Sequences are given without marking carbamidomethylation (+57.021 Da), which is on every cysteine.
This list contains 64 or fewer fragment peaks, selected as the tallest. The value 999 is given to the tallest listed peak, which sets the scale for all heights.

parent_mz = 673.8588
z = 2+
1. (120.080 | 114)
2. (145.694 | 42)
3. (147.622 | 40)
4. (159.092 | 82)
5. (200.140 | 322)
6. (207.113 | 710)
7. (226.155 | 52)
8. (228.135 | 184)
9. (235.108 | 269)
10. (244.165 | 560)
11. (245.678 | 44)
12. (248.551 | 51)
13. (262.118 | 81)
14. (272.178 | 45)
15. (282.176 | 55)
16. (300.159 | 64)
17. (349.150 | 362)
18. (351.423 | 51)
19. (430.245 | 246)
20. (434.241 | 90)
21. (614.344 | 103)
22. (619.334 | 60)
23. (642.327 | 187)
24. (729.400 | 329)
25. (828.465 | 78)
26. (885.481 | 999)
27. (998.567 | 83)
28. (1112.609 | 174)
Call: SFNIGVN[Deamidated]ALWPK - 0.95
PTMs: deamidation on N7
Elemental formula: C64H95N15O17
Matched intensity: 85%
Protein match: Hydroxysteroid dehydrogenase-like protein 2 (LOC113494723, A0A7E5VKX6)
Residues: 190-201
Observed mass: 1345.703 Da
Stretches of unproven order: S1-F2, N7-L9, P11-K12
Ions assigned: 120.08 immonium F, 159.09 immonium W, 200.14 internal-NI-28, 207.11 a2, 226.16 y2-18, 228.14 internal-NI, 235.11 b2, 244.17 y2, 262.12 internal-FN, 349.15 b3, 430.25 y3, 729.40 y6, 828.47 y7, 885.48 y8, 998.57 y9, 1112.61 y10

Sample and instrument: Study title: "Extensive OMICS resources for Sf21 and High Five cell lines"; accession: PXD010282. The study's record names Spodoptera frugiperda and Trichoplusia ni. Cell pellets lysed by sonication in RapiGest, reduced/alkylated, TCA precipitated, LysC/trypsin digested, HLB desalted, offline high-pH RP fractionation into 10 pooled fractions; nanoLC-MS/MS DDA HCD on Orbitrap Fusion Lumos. The sample: strain: High Five; material: cells; extract: tryptic peptides, high pH reversed-phase prefractionated; method: MaxQuant Andromeda peak list, HCD FTMS. Digest: trypsin. The software merged each recognised isotope cluster into one peak at charge 1.